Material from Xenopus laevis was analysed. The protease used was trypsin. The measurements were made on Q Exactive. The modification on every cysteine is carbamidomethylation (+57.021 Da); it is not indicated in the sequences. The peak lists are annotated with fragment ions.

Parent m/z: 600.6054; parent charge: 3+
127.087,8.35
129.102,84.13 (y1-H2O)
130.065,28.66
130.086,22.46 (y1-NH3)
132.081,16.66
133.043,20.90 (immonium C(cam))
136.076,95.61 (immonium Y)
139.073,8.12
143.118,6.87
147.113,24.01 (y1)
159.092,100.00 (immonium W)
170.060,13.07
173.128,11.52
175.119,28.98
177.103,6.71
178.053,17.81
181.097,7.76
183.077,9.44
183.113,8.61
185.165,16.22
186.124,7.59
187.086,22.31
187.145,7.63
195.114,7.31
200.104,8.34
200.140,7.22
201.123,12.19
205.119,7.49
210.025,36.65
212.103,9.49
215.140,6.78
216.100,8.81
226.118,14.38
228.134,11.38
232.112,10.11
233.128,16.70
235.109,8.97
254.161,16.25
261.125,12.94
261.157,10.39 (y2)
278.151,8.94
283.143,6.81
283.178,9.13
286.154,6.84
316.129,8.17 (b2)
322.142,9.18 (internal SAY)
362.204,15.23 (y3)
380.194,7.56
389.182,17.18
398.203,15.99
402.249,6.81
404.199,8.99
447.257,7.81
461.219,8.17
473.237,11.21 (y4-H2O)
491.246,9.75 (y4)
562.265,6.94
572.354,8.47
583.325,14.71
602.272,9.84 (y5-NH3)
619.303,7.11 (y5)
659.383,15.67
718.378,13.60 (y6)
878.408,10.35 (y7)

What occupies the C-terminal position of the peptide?
K, lysine.

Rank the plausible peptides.
- WESAYVWCVQETNK, probability 99%

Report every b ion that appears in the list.
b2.

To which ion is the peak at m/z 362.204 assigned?
m/z 362.204 represents y3, namely the last 3 residues (TNK), charge 1+.

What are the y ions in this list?
y1, y2, y3, y4, y5, y6 and y7.

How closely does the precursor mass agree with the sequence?
Expected m/z 600.6068; deviation -2.3 ppm.